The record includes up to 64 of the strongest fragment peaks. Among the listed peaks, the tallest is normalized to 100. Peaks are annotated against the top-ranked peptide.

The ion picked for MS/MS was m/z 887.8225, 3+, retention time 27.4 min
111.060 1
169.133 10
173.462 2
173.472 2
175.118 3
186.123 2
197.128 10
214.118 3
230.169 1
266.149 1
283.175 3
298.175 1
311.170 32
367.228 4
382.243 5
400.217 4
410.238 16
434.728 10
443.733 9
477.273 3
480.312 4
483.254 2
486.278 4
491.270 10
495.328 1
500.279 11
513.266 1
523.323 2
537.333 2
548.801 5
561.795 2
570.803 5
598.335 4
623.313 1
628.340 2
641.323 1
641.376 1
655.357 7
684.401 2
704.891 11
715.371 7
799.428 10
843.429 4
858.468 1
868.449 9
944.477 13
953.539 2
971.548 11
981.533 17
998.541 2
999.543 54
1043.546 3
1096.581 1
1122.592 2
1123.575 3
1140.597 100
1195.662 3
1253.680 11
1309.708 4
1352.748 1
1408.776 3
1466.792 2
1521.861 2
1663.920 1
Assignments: 175.118 is y1; 500.279 is y4; 628.340 is y5; 715.371 is y6; 843.429 is y7; 944.477 is y8; 1043.546 is y9; 1140.597 is y10; 570.803 is y10++; 1253.680 is y11; 1352.748 is y12; 1466.792 is y13; 367.228 is b1; 480.312 is b2; 537.333 is b3; 684.401 is b4; 799.428 is b5; 400.217 is b5++; 443.733 is b6++; 999.543 is b7; 548.801 is b8++; 1195.662 is b9; 598.335 is b9++; 1309.708 is b10; 655.357 is b10++; 1408.776 is b11; 704.891 is b11++; 1521.861 is b12; 483.254 is y4-NH3; 513.266 is y9-H2O++; 1122.592 is y10-H2O; 1123.575 is y10-NH3; 561.795 is y10-H2O++; 868.449 is b6-H2O; 434.728 is b6-H2O++; 981.533 is b7-H2O; 491.270 is b7-H2O++; 971.548 is a7; 169.133 is internal PV-CO; 186.123 is internal VN-CO; 197.128 is internal PV; 214.118 is internal VN; 298.175 is internal SIP; 311.170 is internal PVN; 410.238 is internal PVNV; 523.323 is internal PVNVI; 641.323 is internal PVTQSQ; 230.169 is whole tag
Best match: [TMT6plex]-HLGFDSIPVNVIPVTQSQPVER (almost certain, 99%)
PTMs: a TMT 6/10/11-plex tag on the N-terminus; Calculated monoisotopic mass: 2660.4489 Da; Error: -1.2 ppm; Bond coverage: 19 of 21; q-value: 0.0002; Species: Chaetomium thermophilum; Neutral mass: 2660.446 Da

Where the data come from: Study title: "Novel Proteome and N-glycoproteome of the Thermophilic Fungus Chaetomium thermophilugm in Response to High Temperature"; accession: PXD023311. The material is from Thermochaetoides thermophila. Sample conditions: strain: CGMCC 3.17990; material: mycelium; medium: CCM medium; time: 3 days growth; temperature: 30, 50 and 55 °C mixed in one TMT set; fraction: 14. The protease used was trypsin. The fragmentation method was HCD, and the measurements were made on Q Exactive Plus.